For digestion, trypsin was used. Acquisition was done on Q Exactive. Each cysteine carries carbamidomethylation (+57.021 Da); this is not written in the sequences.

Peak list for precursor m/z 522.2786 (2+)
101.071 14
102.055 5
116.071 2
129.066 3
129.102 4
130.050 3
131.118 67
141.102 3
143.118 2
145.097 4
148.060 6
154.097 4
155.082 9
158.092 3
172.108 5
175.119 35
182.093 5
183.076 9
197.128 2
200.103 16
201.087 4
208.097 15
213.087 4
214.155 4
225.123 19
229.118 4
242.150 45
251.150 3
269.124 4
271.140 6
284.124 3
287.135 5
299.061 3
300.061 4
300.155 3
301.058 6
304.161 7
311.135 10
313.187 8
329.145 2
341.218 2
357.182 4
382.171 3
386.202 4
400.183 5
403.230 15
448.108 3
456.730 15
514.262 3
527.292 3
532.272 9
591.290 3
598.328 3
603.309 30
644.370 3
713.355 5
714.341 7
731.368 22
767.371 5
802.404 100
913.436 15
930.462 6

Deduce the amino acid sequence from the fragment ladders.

Precursor m/z 522.2786 at 2+ works out to 1042.543 Da neutral mass.

Beginning at water plus a proton (19.018), read the y ions from the C-terminus:
y1 175.119: +156.101 = R
y2 304.161: +129.042 = E
y3 403.230: +99.069 = V
y4 532.272: +129.042 = E
y5 603.309: +71.037 = A
y6 731.368: +128.059 = Q
y7 802.404: +71.036 = A
y8 930.462: +128.058 = Q
MH+ minus the last y ion: 113.09 = L/I

The b series goes from the N-terminus, and its starting value is a proton (1.007):
b2 242.150: +241.143 = a mass that would fit L/I + Q
b3 313.187: +71.037 = A

The peptide assignment is LQAQAEVER, for which the calculated mass is 1042.541 Da. The mass differences alone cannot distinguish L from I.

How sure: 99%
Fragment assignments:
immonium Q	101.071
immonium E	102.055
y_1-NH3+	158.092
int(QA-CO)	172.108
y_1+	175.119
int(AE-H2O)	183.076
int(QA)	200.103
int(AE)	201.087
a_2+	214.155
b_2-NH3+	225.123
int(EV)	229.118
b_2+	242.150
int(AQA)	271.140
y_2-NH3+	287.135
int(AEV)	300.155
y_2+	304.161
int(QAE-H2O)	311.135
b_3+	313.187
int(QAE)	329.145
y_6-H2O++	357.182
y_3-NH3+	386.202
int(AQAE)	400.183
y_3+	403.230
y_8-H2O++	456.730
y_4-H2O+	514.262
y_4+	532.272
y_5+	603.309
y_6-H2O+	713.355
y_6-NH3+	714.341
y_6+	731.368
y_7+	802.404
y_8-NH3+	913.436
y_8+	930.462